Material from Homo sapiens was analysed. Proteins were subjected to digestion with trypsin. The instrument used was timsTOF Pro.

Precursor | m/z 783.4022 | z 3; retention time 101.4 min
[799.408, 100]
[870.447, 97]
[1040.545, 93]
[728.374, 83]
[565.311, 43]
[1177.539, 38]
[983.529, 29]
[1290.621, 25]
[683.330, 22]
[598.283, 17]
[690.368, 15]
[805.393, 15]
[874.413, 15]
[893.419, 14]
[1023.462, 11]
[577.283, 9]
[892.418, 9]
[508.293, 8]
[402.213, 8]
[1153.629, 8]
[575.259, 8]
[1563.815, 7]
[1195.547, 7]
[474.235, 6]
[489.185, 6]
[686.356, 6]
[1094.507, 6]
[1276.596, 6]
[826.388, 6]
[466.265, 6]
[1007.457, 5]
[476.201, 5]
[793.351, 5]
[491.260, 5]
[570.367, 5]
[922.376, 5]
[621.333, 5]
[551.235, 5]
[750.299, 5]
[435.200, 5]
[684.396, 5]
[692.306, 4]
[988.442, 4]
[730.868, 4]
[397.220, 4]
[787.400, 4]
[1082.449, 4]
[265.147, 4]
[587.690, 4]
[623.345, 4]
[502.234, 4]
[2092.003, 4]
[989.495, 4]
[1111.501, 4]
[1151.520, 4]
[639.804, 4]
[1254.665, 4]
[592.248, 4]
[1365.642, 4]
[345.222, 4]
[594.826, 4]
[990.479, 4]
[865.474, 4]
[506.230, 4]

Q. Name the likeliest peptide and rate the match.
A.
  LAAC[Propionamide]FLDSMATLGLAAYGYGIR [secure]

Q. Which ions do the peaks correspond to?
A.
345.222	y3
491.260	y4-NH3
508.293	y4
565.311	y5
577.283	b5
690.368	b6
728.374	y6
799.408	y7
805.393	b7
870.447	y8
874.413	b8-H2O
892.418	b8
983.529	y9
1023.462	b9
1040.545	y10
1094.507	b10
1153.629	y11
1177.539	b11-H2O
1195.547	b11
1254.665	y12
1290.621	b12-H2O
1365.642	b13

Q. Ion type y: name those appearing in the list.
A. y3, y4, y5, y6, y7, y8, y9, y10, y11 and y12.